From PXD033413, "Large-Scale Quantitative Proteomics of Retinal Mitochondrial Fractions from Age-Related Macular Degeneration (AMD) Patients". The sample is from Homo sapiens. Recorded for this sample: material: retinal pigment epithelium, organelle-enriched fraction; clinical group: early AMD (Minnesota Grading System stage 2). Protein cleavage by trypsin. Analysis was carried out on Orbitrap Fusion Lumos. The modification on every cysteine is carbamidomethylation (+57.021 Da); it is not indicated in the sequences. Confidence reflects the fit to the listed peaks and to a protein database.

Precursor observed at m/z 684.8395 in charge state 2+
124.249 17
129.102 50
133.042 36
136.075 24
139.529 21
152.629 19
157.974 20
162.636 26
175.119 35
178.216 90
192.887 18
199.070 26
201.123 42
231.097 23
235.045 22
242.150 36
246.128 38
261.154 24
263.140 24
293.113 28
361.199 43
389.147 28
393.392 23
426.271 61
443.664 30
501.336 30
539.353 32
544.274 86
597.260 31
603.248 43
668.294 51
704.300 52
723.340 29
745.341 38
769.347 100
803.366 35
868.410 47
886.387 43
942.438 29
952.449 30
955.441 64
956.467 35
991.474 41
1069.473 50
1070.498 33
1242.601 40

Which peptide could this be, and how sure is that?
LSVNSVTAGDYSR
Est. probability: 99%

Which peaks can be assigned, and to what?
175.119 -> y1 | 597.260 -> y5 | 668.294 -> y6 | 769.347 -> y7 | 868.410 -> y8 | 955.441 -> y9 | 1069.473 -> y10 | 201.123 -> b2 | 136.075 -> immonium Y